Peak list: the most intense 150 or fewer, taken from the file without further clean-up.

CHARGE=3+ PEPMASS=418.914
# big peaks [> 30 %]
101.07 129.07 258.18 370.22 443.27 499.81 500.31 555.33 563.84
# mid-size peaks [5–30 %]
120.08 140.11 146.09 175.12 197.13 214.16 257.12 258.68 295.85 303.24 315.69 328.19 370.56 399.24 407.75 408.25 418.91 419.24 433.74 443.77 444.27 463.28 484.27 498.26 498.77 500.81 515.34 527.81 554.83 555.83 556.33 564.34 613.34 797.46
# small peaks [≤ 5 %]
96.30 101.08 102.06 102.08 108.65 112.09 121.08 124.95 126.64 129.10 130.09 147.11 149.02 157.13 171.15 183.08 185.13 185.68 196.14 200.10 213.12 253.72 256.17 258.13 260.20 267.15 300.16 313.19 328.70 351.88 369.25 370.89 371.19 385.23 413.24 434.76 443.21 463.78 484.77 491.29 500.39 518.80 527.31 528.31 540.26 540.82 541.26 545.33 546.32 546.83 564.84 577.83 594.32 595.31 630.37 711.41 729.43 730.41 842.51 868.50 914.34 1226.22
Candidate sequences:
  GAQLAK(+56.03)DIARR (90%)
Molecular formula: C53H95N19O16; Calculated mass: 1253.7204 Da; Matched intensity: 71%; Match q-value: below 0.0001; Organism: Homo sapiens; Measured neutral mass: 1253.720 Da; Order not fixed by the main ion series: G1-A2, I8-R10
Explained peaks: 175.12 [y1], 515.34 [y4], 258.18 [y4(2+)], 630.37 [y5], 315.69 [y5(2+)], 407.75 [y6(2+)], 443.27 [y7(2+)], 499.81 [y8(2+)], 563.84 [y9(2+)], 129.07 [b2], 257.12 [b3], 313.19 [b6(2+)], 540.82 [b10(2+)], 385.23 [y3-NH3], 613.34 [y5-NH3], 797.46 [y6-NH3], 399.24 [y6-NH3(2+)], 868.50 [y7-NH3], 434.76 [y7-NH3(2+)], 491.29 [y8-NH3(2+)], 554.83 [y9-H2O(2+)], 555.33 [y9-NH3(2+)], 101.07 [a2], 413.24 [precursor-NH3(3+)], 157.13 [int. LA-CO], 185.13 [int. LA], 200.10 [int. AQ], 256.17 [int. AK(+56.03)], 300.16 [int. K(+56.03)D], 369.25 [int. LAK(+56.03)], 371.19 [int. AK(+56.03)D], 112.09 [imm(R-NH3)], 102.08 [a2 iso1], 258.13 [b3 iso1], 258.68 [y4(2+) iso1], 408.25 [y6(2+) iso1], 443.77 [y7(2+) iso1], 444.27 [y7(2+) iso2], 500.31 [y8(2+) iso1], 500.81 [y8(2+) iso2], 555.83 [y9-NH3(2+) iso1], 556.33 [y9-NH3(2+) iso2], 564.34 [y9(2+) iso1], 564.84 [y9(2+) iso2]

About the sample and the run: Sample from Homo sapiens. Conditions of this sample: strain: U2OS; material: cells (histone gel bands from total extract). The protease used was trypsin. For these measurements the instrument was Q Exactive HF and fragmentation was done by HCD.